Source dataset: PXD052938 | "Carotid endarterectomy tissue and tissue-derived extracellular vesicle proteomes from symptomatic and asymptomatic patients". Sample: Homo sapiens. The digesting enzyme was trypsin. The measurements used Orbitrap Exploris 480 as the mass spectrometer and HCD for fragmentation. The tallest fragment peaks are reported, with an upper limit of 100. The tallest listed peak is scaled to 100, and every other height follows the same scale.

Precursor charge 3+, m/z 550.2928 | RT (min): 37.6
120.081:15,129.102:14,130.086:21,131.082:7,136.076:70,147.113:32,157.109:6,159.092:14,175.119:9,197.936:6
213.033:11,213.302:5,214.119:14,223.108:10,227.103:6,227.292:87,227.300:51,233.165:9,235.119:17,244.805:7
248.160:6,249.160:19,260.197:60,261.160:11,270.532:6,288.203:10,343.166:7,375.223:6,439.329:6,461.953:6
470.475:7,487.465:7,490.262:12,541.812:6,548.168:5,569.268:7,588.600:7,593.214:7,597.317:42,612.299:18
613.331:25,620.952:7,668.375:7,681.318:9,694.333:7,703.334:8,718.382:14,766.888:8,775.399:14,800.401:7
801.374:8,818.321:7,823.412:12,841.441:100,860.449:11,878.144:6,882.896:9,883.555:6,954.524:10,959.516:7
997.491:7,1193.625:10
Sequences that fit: {"VNLEPHVQEIEVSR": "90%"}
PTMs: none
Chemical formula: C71H117N21O24
Theoretical neutral mass: 1647.8580 Da
Precursor mass error: -0.9 ppm
Cleavage: one end was not made by the enzyme
Stretches of unproven order: L3-E4, P5-H6, Q8-I10, E11-S13
Ion assignments: 157.11: y1-H2O; 175.12: y1; 214.12: b2; 490.26: y4; 597.32: y10 2+; 718.38: y12 2+; 766.89: y13-NH3 2+; 775.40: y13 2+; 860.45: y7; 959.52: y8; 1193.63: y10